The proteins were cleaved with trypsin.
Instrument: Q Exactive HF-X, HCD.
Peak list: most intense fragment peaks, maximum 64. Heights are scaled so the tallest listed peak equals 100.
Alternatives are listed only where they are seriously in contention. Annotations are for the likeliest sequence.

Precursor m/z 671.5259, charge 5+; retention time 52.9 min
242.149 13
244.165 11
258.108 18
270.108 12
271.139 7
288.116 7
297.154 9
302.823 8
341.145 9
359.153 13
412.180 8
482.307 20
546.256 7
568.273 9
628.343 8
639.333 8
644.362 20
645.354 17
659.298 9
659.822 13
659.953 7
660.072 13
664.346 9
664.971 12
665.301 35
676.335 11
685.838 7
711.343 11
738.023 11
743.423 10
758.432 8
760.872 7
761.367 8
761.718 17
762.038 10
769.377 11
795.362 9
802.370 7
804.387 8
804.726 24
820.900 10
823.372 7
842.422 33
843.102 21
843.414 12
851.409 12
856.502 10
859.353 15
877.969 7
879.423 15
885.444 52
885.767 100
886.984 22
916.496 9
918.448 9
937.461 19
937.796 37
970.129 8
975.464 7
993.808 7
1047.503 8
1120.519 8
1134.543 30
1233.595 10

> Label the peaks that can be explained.
y_2: 244.17
y_6: 645.35
y_9: 1047.50
y_10: 1134.54
y_11: 1233.60
y_12 2+: 685.84
y_15 2+: 851.41
y_19 3+: 738.02
y_20 3+: 761.72
y_21 3+: 804.73
y_22 3+: 842.42
y_23 3+: 885.44
y_24 3+: 918.45
y_25 3+: 937.46
y_26 3+: 975.46
b_3: 258.11
b_4: 359.15
b_4-H2O: 341.15
b_5-H2O: 412.18
int ADT-H2O: 270.11
int NGV: 271.14
int ADT: 288.12
y_25 3+ 13C: 937.80

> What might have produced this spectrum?
AADTANGVELEAPRQEPSFHVSSWEKEGSPK
Certainty: very strong, 99%

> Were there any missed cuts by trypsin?
It contains 2, located after R14 and K26.

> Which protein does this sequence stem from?
Proline-rich coiled-coil 2B (Prrc2b, F8WHT3), residues 896 to 926.

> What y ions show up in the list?
y2, y6, y9, y10, y11, y12, y15, y19, y20, y21, y22, y23, y24, y25 and y26.

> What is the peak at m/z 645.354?
What appears at m/z 645.354 is y_6, namely the last 6 residues (KEGSPK), charge 1+.